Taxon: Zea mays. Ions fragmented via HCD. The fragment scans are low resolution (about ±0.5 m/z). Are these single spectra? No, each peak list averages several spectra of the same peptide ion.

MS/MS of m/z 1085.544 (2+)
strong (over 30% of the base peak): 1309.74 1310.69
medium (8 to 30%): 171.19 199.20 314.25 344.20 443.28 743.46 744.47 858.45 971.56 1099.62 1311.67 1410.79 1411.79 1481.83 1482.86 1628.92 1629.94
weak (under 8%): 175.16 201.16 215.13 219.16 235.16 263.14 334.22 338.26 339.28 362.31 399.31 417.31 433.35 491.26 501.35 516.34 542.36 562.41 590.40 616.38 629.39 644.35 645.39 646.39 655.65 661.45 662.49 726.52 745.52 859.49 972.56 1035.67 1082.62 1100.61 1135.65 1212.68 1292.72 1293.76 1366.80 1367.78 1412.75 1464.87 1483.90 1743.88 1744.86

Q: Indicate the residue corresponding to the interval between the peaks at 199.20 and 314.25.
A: That is a gap of 115.05, so it matches aspartate (D) (residue mass 115.03).

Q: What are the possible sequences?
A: VVDLDFATPLQLDNQYYR (confidence 99%)

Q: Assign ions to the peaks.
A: 171.19: a2; 175.16: y1; 199.20: b2; 314.25: b3; 338.26: y2; 399.31: a4; 501.35: y3; 542.36: b5; 629.39: y4; 655.65: y10 2+; 661.45: a6; 726.52: y5-NH3; 743.46: y5; 744.47: y5 M+1; 858.45: y6; 859.49: y6 M+1; 971.56: y7; 972.56: y7 M+1; 1082.62: y8-NH3; 1099.62: y8; 1100.61: y8 M+1; 1212.68: y9; 1292.72: y10-NH3; 1293.76: y10-NH3 M+1; 1309.74: y10; 1310.69: y10 M+1; 1410.79: y11; 1411.79: y11 M+1; 1464.87: y12-NH3; 1481.83: y12; 1482.86: y12 M+1; 1628.92: y13; 1629.94: y13 M+1; 1743.88: y14; 1744.86: y14 M+1

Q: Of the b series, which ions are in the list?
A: b2, b3 and b5.

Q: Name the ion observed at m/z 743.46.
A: What appears at m/z 743.46 is y5, namely the last 5 residues (NQYYR), charge 1+.

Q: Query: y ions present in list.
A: y1, y2, y3, y4, y5, y6, y7, y8, y9, y10, y11, y12, y13 and y14.